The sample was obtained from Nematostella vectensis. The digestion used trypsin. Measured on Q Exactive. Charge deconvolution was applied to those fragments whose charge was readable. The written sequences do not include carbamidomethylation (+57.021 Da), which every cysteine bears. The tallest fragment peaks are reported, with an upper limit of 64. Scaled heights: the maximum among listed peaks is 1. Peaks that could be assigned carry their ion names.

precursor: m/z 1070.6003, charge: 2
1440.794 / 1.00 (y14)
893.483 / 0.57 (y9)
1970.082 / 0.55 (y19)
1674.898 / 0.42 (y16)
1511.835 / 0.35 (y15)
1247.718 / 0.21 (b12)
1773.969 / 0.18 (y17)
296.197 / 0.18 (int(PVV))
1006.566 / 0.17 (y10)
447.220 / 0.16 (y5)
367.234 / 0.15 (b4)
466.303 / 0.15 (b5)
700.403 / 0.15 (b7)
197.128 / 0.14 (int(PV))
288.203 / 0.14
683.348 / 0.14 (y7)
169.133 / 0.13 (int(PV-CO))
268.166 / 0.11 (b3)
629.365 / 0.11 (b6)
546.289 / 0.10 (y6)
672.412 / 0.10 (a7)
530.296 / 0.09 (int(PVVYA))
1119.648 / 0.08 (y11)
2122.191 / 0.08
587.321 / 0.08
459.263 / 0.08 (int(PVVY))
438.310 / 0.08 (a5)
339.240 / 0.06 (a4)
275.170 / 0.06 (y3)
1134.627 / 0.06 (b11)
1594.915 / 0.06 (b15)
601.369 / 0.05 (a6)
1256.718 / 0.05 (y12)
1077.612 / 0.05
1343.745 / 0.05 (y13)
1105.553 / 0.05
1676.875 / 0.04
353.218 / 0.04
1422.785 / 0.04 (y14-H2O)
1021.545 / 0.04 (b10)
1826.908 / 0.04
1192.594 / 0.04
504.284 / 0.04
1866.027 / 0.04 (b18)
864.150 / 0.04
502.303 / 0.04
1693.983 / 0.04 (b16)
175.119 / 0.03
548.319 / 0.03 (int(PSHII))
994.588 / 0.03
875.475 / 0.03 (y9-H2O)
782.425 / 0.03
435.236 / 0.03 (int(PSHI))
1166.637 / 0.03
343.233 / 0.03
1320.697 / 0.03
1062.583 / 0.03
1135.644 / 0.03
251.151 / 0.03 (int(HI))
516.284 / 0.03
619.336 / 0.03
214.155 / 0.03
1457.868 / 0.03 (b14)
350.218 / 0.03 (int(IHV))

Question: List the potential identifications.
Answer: GLPVVYAPSHIIPIHVGDAGK [99%]

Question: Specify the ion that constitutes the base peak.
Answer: The ion y14 accounts for m/z 1440.794: the last 14 residues (PSHIIPIHVGDAGK), charge 1+.

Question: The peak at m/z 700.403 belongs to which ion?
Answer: The annotation at m/z 700.403 is b7, which stands for the first 7 residues (GLPVVYA), charge 1+.

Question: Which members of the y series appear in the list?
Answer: y3, y5, y6, y7, y9, y10, y11, y12, y13, y14, y15, y16, y17 and y19.